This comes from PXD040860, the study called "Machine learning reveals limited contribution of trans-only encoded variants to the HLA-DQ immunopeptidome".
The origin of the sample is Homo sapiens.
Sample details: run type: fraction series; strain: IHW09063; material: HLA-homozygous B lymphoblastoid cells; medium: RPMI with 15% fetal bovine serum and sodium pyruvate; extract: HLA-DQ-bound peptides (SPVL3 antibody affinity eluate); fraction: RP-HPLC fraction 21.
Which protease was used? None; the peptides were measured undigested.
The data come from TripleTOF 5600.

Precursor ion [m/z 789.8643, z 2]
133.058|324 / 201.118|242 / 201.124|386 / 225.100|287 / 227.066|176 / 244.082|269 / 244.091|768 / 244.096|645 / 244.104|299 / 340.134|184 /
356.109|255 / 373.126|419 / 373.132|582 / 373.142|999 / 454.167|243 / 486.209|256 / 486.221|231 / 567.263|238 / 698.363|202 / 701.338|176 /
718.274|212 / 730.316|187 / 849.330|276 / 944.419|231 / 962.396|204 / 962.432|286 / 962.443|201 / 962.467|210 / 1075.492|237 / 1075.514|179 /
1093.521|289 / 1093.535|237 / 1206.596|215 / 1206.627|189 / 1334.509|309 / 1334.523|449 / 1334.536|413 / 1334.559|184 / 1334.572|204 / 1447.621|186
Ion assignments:
ion	m/z
y_6	698.36
y_8	962.47
y_9	1093.52
y_10	1206.60
b_2	244.09
b_3	373.13
b_4	486.22
b_11	1334.54
b_12	1447.62
y_8-18	944.42
y_9-18	1075.49
b_2-17	227.07
b_3-17	356.11
internal SHDN	454.17
Proposed sequence: DQELMTYSHDNII
Conf.: very high, 99%
Modified residues: none
Elemental formula: C67H103N17O25S
Intensity explained: 35%
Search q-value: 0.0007
Organism: Homo sapiens
Neutral mass: 1577.714 Da
Residues whose order the peaks leave open: D1-Q2, T6-Y7, S8-N11